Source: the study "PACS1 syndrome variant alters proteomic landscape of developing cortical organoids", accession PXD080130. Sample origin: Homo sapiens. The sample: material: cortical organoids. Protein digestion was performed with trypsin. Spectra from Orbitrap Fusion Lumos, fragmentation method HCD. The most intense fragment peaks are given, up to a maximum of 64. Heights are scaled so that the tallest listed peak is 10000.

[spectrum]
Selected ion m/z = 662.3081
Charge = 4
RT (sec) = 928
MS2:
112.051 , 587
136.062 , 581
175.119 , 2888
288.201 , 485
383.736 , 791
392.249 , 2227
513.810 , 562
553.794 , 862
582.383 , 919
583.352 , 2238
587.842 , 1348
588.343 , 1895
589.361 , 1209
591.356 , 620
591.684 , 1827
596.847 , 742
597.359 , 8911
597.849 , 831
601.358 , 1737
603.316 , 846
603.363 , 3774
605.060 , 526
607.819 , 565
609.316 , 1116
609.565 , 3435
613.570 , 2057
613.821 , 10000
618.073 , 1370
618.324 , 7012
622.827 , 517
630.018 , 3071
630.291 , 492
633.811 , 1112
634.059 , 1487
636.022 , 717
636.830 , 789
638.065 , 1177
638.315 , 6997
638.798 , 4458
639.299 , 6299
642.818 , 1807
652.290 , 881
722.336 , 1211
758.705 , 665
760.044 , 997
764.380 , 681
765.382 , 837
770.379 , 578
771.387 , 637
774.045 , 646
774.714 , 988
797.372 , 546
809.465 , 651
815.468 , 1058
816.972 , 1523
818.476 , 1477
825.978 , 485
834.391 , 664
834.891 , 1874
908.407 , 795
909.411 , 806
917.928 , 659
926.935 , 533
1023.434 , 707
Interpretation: (tmtpro)-RRPS(ph)PQPS(ph)PRDQQSSSSER [90%]
Modified residues: a TMTpro tag on the N-terminus, phosphorylation on S4 and phosphorylation on S8
Formula: C94[13C]7H171N35[15N]2O42P2
Calculated mass: 2645.2033 Da
Mass error: -0.0 ppm
Share of listed intensity explained: 19%
Cleavages seen: 6 of 18
Neutral mass: 2645.203 Da
What each peak is:
ion	m/z
y11^2+ isotope	639.299
y11^2+	638.798
y1	175.119
b4-H3PO4^2+	392.249
y6	652.290
b6^2+	553.794
y8 isotope	909.411
y8	908.407
b8-H3PO4^2+	636.830
y9	1023.434
y15-H3PO4^2+	834.391